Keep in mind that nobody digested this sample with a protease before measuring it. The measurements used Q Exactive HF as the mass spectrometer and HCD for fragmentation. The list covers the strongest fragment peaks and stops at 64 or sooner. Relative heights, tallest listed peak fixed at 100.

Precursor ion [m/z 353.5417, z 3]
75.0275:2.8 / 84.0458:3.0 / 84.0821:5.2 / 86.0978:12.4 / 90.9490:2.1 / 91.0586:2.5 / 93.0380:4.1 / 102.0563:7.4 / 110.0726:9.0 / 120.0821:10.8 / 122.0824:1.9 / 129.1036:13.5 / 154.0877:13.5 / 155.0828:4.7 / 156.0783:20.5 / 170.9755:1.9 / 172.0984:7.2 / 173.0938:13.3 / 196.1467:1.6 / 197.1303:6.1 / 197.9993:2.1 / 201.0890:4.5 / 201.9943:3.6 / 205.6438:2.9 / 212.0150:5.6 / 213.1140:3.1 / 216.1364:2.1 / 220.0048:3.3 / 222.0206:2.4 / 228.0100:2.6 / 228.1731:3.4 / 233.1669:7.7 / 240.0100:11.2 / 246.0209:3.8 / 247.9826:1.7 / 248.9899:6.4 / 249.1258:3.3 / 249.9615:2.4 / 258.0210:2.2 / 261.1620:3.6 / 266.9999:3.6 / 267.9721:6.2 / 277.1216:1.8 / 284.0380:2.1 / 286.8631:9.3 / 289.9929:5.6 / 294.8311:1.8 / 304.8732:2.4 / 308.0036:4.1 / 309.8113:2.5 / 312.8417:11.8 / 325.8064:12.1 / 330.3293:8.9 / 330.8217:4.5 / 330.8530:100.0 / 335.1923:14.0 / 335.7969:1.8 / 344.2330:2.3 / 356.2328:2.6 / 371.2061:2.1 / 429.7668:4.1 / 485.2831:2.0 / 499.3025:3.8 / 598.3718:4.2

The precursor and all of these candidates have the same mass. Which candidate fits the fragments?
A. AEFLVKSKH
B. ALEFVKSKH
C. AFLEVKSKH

Answer: A

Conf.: 0.99
Peaks accounted for: [(84.05, "imm. E-H2O"), (84.08, "imm. K-NH3"), (86.10, "imm. L/I"), (102.06, "imm. E"), (110.07, "imm. H"), (120.08, "imm. F"), (156.08, "y1"), (173.09, "a2"), (201.09, "b2"), (344.23, "KSK internal"), (356.23, "y6^2"), (371.21, "y3"), (429.77, "y7^2"), (485.28, "y8-H2O^2"), (499.30, "y4"), (598.37, "y5")]